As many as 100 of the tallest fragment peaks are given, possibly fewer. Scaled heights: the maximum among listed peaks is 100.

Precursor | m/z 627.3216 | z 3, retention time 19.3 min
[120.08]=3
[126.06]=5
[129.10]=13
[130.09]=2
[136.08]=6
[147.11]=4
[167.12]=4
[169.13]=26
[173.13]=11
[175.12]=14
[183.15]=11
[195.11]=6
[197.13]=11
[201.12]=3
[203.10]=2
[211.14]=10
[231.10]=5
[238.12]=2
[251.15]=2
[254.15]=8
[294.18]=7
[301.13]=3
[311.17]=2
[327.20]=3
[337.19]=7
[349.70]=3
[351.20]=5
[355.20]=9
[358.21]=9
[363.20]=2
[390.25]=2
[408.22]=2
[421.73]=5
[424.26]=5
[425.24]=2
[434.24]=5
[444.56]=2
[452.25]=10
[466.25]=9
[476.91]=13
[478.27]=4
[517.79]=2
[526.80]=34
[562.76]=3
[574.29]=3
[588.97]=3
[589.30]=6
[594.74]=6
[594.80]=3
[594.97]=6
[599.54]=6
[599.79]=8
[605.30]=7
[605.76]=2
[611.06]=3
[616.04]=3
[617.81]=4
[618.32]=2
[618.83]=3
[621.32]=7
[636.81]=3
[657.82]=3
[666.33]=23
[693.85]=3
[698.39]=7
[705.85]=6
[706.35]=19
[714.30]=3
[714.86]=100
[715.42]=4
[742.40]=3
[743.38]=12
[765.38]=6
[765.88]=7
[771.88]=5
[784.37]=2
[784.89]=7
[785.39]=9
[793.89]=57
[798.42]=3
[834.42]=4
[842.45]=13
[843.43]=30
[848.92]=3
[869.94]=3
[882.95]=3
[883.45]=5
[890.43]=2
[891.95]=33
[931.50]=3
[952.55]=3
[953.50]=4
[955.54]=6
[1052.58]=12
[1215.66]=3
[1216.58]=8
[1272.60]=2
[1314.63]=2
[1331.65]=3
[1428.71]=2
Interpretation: PPVGTPPSSESEPVRTSR [0.99]
Elemental formula: C79H130N24O29; Calculated mass: 1878.9436 Da; Protein's organism: Homo sapiens; Neutral mass: 1878.943 Da; Residues the ladder does not order: S9-E10, S11-E12, P13-R15, T16-S17
Peak labels: a(2) = 167.12, PV-CO internal = 169.13, y(1) = 175.12, b(2) = 195.11, PV internal = 197.13, y(4)-H2O++ = 251.15, PVG internal = 254.15, b(3) = 294.18, y(6)-NH3++ = 349.70, b(4) = 351.20, PVGT internal = 355.20, y(6)++ = 358.21, y(3) = 363.20, a(5) = 424.26, b(5)-H2O = 434.24, b(5) = 452.25, y(8)++ = 466.25, y(10)++ = 574.29, y(17)+++ = 594.97, y(11)++ = 617.81, prec-H2O+++ = 621.32, y(12)-NH3++ = 657.82, y(12)++ = 666.33, y(6)-NH3 = 698.39, y(13)-H2O++ = 705.85, y(13)-NH3++ = 706.35, y(13)++ = 714.86, y(6) = 715.42, y(14)++ = 765.38, y(14)++ isotope = 765.88, y(15)-H2O++ = 784.89, y(15)-H2O++ isotope = 785.39, y(15)++ = 793.89, y(16)-H2O++ = 834.42, y(16)++ = 843.43, y(17)-H2O++ = 882.95, y(17)-H2O++ isotope = 883.45, y(17)++ = 891.95, y(8) = 931.50, y(12)-NH3 = 1314.63, y(12) = 1331.65, y(13) = 1428.71

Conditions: The sample was taken from Homo sapiens. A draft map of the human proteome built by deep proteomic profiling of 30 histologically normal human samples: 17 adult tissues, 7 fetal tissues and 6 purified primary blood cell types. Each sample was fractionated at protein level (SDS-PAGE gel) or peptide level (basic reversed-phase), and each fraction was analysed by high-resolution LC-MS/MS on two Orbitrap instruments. Experimental condition: clinical group: histologically normal; time: adult; material: natural killer cells; extract: basic reversed-phase peptide fractionation; method: basic reversed-phase fractionation, LTQ Orbitrap Elite; fraction: 11. Frag. method: HCD.